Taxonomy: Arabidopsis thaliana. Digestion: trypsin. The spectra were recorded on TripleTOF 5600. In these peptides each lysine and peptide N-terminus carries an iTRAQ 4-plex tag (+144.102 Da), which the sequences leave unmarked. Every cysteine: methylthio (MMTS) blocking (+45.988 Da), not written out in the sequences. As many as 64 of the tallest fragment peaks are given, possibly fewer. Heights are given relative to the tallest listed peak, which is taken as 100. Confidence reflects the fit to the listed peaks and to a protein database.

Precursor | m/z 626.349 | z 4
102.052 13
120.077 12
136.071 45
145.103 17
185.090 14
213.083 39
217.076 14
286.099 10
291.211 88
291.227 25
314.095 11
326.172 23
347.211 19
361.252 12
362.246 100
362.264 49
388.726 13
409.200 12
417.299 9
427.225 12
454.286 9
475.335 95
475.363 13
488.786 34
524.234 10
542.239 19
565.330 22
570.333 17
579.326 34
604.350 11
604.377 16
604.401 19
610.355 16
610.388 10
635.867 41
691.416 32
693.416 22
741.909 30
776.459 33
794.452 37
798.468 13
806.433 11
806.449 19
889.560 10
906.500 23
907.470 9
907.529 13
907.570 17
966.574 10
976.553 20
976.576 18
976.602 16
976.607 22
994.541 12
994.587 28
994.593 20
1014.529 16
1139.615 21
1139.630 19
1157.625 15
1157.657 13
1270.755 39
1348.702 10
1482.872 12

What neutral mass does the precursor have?
2501.367 Da, the result of (m/z minus 1.00728) times 4.

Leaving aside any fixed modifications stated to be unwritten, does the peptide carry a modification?
No modification to report.

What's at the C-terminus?
The residue is lysine (K).

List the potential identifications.
  KFETLSYLPDLTDSELAK 99%

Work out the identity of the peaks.
362.246 [y2], 475.335 [y3], 291.211 [y1], 635.867 [b8^2], 794.452 [b4], 579.326 [b7^2], 488.786 [b6-H2O^2], 776.459 [b4-H2O], 691.416 [y5], 741.909 [b10^2], 994.587 [b6], 906.500 [b13^2], 326.172 [LPD internal], 693.416 [b3], 347.211 [b3^2], 1139.630 [b7-H2O], 976.576 [b6-H2O], 604.377 [y4], 1014.529 [b15^2], 388.726 [b4-H2O^2], 1157.657 [b7], 806.433 [y6], 907.470 [y7], 417.299 [b1], 454.286 [b5^2]

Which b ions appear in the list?
b1, b3, b4, b5, b6, b7, b8, b10, b13 and b15.